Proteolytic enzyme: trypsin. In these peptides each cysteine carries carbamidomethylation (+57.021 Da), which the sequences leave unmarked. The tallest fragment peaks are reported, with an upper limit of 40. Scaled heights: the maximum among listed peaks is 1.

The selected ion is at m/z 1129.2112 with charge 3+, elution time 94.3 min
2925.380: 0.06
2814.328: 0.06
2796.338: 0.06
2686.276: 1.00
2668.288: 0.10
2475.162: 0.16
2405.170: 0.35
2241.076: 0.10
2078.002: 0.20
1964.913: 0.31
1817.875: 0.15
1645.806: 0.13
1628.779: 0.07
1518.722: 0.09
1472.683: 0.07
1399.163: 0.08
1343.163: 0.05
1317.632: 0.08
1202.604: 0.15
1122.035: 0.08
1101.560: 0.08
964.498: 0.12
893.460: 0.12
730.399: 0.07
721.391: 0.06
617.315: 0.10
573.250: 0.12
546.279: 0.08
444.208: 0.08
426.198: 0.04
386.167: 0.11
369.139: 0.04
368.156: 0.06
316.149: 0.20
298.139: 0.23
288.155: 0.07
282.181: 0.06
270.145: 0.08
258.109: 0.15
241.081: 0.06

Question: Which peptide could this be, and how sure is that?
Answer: [Acetyl]-SSVQEQPLAYYLFGDQSLDTHAYLASHFR (0.99)

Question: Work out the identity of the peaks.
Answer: int(QE) at 258.11, int(PLA) at 282.18, a3 at 288.16, b3-H2O at 298.14, b3 at 316.15, int(QEQ-H2O) at 368.16, int(QEQ) at 386.17, b4-H2O at 426.20, b4 at 444.21, y4 at 546.28, b5 at 573.25, y5 at 617.32, int(PLAYYL) at 721.39, y6 at 730.40, y7 at 893.46, y8 at 964.50, y9 at 1101.56, y10 at 1202.60, y11 at 1317.63, y23^2 at 1343.16, y28^2 at 1628.78, y14 at 1645.81, y16 at 1817.88, y17 at 1964.91, y18 at 2078.00, y19 at 2241.08, y21 at 2475.16, y23-NH3 at 2668.29, y24-NH3 at 2796.34, y25-NH3 at 2925.38

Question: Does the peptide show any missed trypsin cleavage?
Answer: No.

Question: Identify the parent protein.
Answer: Polyketide synthase (SMACR_03130, A0A8S9A1B2), residues 2 to 30 (shared; other genes: 1).